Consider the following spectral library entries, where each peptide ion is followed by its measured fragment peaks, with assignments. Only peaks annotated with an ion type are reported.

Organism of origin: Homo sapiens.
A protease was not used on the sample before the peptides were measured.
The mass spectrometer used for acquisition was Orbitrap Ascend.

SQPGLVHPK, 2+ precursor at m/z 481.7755
110.071: 0.018 "imm. H"
129.102: 0.102 "y1-H2O"
130.087: 0.025 "y1-NH3"
147.113: 0.019 "y1"
155.082: 0.012 "internal-PG"
198.088: 0.016 "b2-H2O"
199.072: 0.015 "b2-NH3"
216.098: 0.146 "b2"
226.155: 0.021 "y2-H2O"
235.119: 0.017 "internal-HP"
237.134: 0.011 "internal-VH"
244.166: 0.063 "y2"
363.215: 0.012 "y3-H2O"
367.235: 0.013 "internal-PGLV"
381.226: 0.041 "y3"
407.241: 0.010 "internal-GLVH"
504.293: 0.179 "internal-PGLVH"
593.376: 0.016 "y5"
650.401: 0.078 "y6"
747.452: 1.000 "y7"
Assignment confidence: 99%